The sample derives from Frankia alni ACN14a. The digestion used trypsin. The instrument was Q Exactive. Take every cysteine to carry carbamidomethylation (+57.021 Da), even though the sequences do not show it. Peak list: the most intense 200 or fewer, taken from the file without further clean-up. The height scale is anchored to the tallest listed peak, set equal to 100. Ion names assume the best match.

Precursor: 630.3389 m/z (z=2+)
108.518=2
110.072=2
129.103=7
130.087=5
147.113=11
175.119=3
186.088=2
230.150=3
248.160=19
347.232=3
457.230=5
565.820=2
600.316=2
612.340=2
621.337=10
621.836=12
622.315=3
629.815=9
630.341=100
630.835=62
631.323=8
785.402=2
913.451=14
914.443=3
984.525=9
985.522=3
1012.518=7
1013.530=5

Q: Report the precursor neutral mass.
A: Evaluating 2 × (m/z − 1.00728) gives 1258.663 Da.

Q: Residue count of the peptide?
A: The peptide is 13 residues long.

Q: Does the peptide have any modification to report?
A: No modification to report.

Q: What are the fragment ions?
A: 630.341 -> prec²⁺; 248.160 -> y2; 913.451 -> b10; 621.836 -> prec-NH3²⁺; 147.113 -> y1; 621.337 -> prec-H2O²⁺; 984.525 -> a11; 129.103 -> y1-H2O; 1012.518 -> b11; 457.230 -> b10²⁺; 130.087 -> y1-NH3; 1013.530 -> b11 iso1; 230.150 -> y2-H2O; 985.522 -> a11 iso1; 347.232 -> y3; 785.402 -> b9; 565.820 -> y12²⁺; 186.088 -> int(GQ); 600.316 -> b6

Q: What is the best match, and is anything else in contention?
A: EGGRTVGAGQVTK (very strong, 99%)